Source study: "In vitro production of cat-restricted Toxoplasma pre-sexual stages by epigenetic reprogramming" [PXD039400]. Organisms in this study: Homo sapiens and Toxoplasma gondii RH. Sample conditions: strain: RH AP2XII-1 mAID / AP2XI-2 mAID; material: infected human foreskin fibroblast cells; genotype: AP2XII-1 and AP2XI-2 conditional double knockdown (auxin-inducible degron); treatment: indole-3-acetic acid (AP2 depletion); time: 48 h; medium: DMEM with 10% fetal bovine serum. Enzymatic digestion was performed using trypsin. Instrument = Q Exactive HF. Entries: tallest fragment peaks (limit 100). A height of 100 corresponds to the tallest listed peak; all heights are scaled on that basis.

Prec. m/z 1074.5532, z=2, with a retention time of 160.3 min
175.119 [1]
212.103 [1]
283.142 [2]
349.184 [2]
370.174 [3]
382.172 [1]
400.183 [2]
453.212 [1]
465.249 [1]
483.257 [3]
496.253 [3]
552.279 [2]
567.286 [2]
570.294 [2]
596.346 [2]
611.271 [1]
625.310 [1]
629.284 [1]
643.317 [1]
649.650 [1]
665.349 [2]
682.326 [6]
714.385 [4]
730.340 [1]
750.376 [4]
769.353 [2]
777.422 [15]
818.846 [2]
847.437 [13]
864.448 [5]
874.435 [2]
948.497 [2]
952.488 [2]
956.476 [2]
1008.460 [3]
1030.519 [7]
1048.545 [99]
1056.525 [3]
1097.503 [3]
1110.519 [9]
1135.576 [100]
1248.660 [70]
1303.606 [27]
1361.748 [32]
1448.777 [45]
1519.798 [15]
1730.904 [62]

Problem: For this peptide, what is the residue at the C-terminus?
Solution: Residue: arginine (R).

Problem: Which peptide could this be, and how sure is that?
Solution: SAATSPNASLLSPSSPLAFSSR
Chance of being right: 0.99

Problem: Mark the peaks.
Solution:
- 175.119: y1+
- 349.184: y3+
- 496.253: y4+
- 567.286: y5+
- 777.422: y7+
- 864.448: y8+
- 1048.545: y10+
- 1135.576: y11+
- 1248.660: y12+
- 1361.748: y13+
- 1448.777: y14+
- 1519.798: y15+
- 1730.904: y17+
- 629.284: b7+
- 847.437: y8-NH3+
- 1030.519: y10-H2O+
- 212.103: b3-H2O+
- 400.183: b5-H2O+
- 611.271: b7-H2O+
- 682.326: b8-H2O+
- 769.353: b9-H2O+
- 283.142: internal PNA
- 370.174: internal SPNA
- 483.257: internal PNASL
- 596.346: internal PNASLL

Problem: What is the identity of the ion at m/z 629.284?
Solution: The identity of the m/z 629.284 peak is b7+: the first 7 residues (SAATSPN), charge 1+.

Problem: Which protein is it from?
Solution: Pantoate--beta-alanine ligase (BN1205_080570, A0A0F7V4N9, Toxoplasma gondii), residues 92 to 113 (other genes whose proteins hold it: 1).

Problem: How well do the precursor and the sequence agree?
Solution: Using the theoretical m/z of 1074.5502, one obtains an error of +2.8 ppm.

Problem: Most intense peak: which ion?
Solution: The peak at m/z 1135.576 comes from y11+, that is, the last 11 residues (SPSSPLAFSSR), charge 1+.